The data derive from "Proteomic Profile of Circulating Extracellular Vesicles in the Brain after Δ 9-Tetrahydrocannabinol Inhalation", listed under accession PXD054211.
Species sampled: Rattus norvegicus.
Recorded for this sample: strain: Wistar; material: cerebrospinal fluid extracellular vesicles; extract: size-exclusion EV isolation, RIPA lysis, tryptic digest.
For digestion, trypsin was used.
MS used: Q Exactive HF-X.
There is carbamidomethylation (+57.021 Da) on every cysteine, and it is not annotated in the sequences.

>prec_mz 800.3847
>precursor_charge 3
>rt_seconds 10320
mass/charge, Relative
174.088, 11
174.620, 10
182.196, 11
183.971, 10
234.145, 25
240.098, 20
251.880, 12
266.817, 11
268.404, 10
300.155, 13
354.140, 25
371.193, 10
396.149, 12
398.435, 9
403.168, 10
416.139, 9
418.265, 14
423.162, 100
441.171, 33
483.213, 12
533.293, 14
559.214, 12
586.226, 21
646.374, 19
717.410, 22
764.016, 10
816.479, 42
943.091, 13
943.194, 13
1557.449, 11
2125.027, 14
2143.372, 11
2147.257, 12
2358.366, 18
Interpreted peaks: 234.145: y2 +SK | 418.265: y4 +AL | 533.293: y5 +D | 646.374: y6 +L | 717.410: y7 +A | 816.479: y8 +V | 240.098: b2 +[Gln->pyro-Glu]-QQ | 354.140: b3 +N | 441.171: b4 +S | 423.162: b4-H2O | 586.226: b5-H2O | 300.155: int ALD | 371.193: int ALDA
Top hit: [Gln->pyro-Glu]-QQNSYGGFSSTQDTVVALDALSK
Confidence: fairly high, 90%
PTMs: cyclisation to pyroglutamate on the N-terminus; Formula: C103H159N27O39; Monoisotopic mass: 2398.1288 Da; Matched intensity: 60%; Bond coverage: 9 of 22; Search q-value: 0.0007; Measured neutral mass: 2398.132 Da; Residues whose order the peaks leave open: Q1-Q2, Y5-V15, A20-L21, S22-K23